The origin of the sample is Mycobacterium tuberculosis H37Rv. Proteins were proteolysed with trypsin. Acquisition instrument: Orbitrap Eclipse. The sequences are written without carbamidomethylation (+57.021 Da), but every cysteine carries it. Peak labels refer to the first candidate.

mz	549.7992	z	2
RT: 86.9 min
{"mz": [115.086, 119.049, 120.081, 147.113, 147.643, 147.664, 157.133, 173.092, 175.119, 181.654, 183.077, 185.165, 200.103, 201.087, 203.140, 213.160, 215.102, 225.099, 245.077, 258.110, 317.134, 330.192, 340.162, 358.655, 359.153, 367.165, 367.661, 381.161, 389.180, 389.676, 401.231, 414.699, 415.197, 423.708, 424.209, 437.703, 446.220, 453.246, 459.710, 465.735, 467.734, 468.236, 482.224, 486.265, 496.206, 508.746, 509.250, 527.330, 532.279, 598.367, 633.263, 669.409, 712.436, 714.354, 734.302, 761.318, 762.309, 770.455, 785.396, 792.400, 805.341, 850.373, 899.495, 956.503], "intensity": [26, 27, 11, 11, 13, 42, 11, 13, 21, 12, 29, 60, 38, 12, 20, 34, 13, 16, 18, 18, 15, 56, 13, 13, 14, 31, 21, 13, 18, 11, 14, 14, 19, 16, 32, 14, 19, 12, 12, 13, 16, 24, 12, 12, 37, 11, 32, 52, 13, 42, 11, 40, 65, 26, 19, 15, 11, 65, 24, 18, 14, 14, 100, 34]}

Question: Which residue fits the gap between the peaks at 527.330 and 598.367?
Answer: The residue matching the gap of 71.037 is alanine (A), residue mass 71.037.

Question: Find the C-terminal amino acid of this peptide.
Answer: Arginine [R].

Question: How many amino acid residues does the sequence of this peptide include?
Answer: It has 11 residues.

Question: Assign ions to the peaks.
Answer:
175.119,y1+
183.077,b2-NH3+
200.103,b2+
527.330,y5+
598.367,y6+
669.409,y7+
770.455,y8+
899.495,y9+

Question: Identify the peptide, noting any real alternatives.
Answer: AQETAAPIAAR
Match probability: 99%

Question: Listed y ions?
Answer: y1, y5, y6, y7, y8 and y9.

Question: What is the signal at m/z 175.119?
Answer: The annotation at m/z 175.119 is y1+, which stands for the last residue (R), charge 1+.

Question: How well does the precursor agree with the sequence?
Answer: The theoretical value, m/z 549.7987, yields a relative error of +0.8 ppm.

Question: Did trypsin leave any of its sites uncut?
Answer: It has none.